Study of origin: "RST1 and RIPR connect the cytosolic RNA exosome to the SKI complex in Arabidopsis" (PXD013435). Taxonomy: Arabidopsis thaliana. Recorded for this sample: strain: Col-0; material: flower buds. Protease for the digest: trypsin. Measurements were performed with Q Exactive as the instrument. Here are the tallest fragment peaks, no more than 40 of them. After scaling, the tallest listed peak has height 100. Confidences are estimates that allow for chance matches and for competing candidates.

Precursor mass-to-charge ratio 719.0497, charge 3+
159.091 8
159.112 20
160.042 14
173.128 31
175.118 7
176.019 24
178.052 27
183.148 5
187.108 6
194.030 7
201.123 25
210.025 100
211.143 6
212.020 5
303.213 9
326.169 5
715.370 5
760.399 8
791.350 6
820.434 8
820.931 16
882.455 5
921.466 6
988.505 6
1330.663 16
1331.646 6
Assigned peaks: y1 +R = 175.118, y2 +K = 303.213, y7 = 760.399, y9 +EV = 988.505, y12 +NLD = 1330.663, y13^2+ +V = 715.370, y15^2+ +PI = 820.434, y17^2+ +SD = 921.466, b2 +SL = 201.123, a2 = 173.128, internal DPI = 326.169, y15^2+ 13C = 820.931
Shortlist:
#1 SLISDPIVNLDEVSPASDKR (0.90)
PTMs: none; Precursor error: +4.8 ppm; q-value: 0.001; Neutral mass: 2154.127 Da